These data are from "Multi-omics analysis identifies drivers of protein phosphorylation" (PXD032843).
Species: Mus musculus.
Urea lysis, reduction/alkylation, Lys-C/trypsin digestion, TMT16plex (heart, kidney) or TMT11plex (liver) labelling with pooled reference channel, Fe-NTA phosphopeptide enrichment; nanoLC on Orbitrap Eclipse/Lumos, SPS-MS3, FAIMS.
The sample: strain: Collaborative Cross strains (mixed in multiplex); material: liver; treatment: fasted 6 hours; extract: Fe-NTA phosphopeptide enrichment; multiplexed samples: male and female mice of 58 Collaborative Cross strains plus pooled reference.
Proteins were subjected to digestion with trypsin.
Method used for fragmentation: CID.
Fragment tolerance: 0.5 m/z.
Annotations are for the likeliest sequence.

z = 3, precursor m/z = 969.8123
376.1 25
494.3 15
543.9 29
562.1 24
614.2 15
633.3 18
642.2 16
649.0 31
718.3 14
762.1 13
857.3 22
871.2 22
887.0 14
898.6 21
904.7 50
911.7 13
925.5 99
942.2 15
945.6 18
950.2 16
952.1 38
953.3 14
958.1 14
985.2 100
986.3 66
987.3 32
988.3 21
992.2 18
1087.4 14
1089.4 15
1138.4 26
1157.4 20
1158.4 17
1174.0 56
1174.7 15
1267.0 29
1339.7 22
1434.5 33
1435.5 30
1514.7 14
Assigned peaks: 985.2 (y9), 649.0 (y12^2+), 642.2 (b4), 494.3 (b7^2+), 543.9 (b8^2+), 1157.4 (b9), 871.2 (y8-NH3), 614.2 (a4), 911.7 (y17^2+ or y18-H3PO4^2+), 986.3 (y9 isotope), 1158.4 (b9 isotope)
Match: [+229.1629]-EVIATEDVASLSS[+79.9663]PTLPSSSLSHDR (confidence 0.65); or [+229.1629]-EVIATEDVASLS[+79.9663]SPTLPSSSLSHDR (confidence 0.10); or [+229.1629]-EVIATEDVAS[+79.9663]LSSPTLPSSSLSHDR (confidence 0.05); or something else (confidence 0.20)
Localization is not certain.
Source protein: LIM domain only 7 (Lmo7, A0AAQ4VMW3)
Species: Mus musculus
Observed mass: 2906.415 Da